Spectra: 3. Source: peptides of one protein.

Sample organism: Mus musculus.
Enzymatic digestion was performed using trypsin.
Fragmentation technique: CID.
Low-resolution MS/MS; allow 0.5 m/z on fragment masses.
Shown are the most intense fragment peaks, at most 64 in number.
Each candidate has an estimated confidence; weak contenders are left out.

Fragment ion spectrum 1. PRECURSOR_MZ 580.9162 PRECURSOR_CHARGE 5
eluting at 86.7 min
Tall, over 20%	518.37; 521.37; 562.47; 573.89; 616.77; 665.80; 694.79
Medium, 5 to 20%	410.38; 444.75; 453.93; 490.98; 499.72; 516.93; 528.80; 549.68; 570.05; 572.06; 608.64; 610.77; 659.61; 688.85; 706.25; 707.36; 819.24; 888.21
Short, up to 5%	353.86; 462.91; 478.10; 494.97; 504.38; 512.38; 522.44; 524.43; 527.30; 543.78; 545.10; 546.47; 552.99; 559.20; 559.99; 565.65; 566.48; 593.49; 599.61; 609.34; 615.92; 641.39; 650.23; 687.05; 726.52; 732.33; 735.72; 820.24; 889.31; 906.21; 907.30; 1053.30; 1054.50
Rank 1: (tmt)-LTDFLSFYTLPSTVMHHPAHK(tmt) - 0.99
Ion assignments: 453.93 (b6++) | 490.98 (y11+++) | 528.80 (y12+++) | 543.78 (y7++) | 559.20 (b3) | 562.47 (y13+++) | 616.77 (y14+++) | 659.61 (y15-H2O+++ or b9++) | 665.80 (y15+++) | 688.85 (y16-H2O+++) | 694.79 (y16+++) | 706.25 (b4) | 707.36 (b4 iso1) | 819.24 (b5) | 820.24 (b5 iso1) | 906.21 (b6) | 907.30 (b6 iso1) | 1053.30 (b7)

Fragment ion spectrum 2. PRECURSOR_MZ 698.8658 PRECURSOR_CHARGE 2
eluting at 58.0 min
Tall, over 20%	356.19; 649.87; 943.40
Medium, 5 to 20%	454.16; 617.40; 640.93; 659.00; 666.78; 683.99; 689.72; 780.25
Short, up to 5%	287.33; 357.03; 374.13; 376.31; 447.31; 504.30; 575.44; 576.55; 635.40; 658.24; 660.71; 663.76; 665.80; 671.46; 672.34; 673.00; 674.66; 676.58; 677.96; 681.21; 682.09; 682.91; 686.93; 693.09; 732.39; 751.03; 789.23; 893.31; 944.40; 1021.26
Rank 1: (tmt)-GS(ph)PGGDLGAK(tmt) - 0.99
Ion assignments: 356.19 (b2-H3PO4) | 357.03 (b2-H3PO4 iso1) | 376.31 (y1) | 447.31 (y2) | 454.16 (b2) | 504.30 (y3) | 617.40 (y4) | 649.87 (precursor-H3PO4++) | 689.72 (precursor-H2O++) | 780.25 (b6) | 893.31 (b7) | 943.40 (y8) | 944.40 (y8 iso1)

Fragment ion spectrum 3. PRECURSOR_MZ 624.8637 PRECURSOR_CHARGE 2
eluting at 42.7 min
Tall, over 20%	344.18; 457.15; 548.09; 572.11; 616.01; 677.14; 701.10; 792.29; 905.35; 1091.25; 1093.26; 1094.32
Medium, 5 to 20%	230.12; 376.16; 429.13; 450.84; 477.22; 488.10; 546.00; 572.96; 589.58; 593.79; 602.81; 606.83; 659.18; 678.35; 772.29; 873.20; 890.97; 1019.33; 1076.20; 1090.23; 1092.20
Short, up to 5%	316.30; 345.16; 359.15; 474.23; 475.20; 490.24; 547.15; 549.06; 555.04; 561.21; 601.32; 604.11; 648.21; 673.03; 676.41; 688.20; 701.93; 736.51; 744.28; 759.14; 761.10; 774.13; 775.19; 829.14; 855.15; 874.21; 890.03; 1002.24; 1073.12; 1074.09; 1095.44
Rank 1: (tmt)-NIDEATK(tmt) - 0.99
Ion assignments: 344.18 (b1) | 359.15 (y1-NH3) | 376.16 (y1) | 429.13 (a2) | 457.15 (b2) | 477.22 (y2) | 548.09 (y3) | 549.06 (y3 iso1) | 555.04 (b3-NH3) | 572.11 (b3) | 572.96 (b3 iso1) | 616.01 (precursor-H2O++) | 659.18 (y4-H2O) | 677.14 (y4) | 701.10 (b4) | 701.93 (b4 iso1) | 772.29 (b5) | 792.29 (y5) | 873.20 (b6) | 874.21 (b6 iso1) | 905.35 (y6)

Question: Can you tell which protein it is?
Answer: Glycylpeptide N-tetradecanoyltransferase 2 (Nmt2, O70311).

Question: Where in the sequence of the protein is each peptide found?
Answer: GSPGGDLGAK (37-46), NIDEATK (141-147), LTDFLSFYTLPSTVMHHPAHK (427-447).

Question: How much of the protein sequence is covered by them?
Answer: Coverage = 38/529 residues = 7%.